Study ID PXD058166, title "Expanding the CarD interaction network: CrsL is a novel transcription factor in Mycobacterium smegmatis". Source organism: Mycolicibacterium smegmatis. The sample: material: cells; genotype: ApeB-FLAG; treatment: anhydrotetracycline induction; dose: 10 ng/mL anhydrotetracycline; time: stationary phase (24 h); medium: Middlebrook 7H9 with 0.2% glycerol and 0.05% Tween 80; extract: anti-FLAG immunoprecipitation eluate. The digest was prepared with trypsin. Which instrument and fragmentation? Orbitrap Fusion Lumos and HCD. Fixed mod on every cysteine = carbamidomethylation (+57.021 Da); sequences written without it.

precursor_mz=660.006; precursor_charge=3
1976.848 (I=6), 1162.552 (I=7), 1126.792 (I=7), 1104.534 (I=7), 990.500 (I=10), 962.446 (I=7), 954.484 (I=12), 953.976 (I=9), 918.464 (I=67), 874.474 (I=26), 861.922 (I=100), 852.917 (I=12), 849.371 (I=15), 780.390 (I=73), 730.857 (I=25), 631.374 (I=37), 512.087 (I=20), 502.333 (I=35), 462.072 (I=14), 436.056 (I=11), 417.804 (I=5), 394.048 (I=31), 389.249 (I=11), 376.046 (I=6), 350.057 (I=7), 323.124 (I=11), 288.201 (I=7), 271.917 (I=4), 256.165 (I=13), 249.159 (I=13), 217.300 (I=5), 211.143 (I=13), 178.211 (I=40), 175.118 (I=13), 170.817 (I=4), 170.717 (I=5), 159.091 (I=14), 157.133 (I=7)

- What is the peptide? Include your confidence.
  - AALYVERDADGWELTLR - near certain, 99%

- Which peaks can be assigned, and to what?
  861.922 y(14)^2
780.390 y(13)^2
918.464 b(8)
631.374 y(5)
502.333 y(4)
874.474 y(7)
730.857 y(12)^2
159.091 W immonium
256.165 b(3)
175.118 y(1)
954.484 y(16)^2 isotope
852.917 y(14)-18^2
389.249 y(3)
953.976 y(16)^2
1104.534 b(10)
288.201 y(2)

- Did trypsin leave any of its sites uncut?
  The enzyme failed to cut after R7, giving a count of 1.

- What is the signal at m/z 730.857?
  The annotation at m/z 730.857 is y(12)^2, which stands for the last 12 residues (ERDADGWELTLR), charge 2+.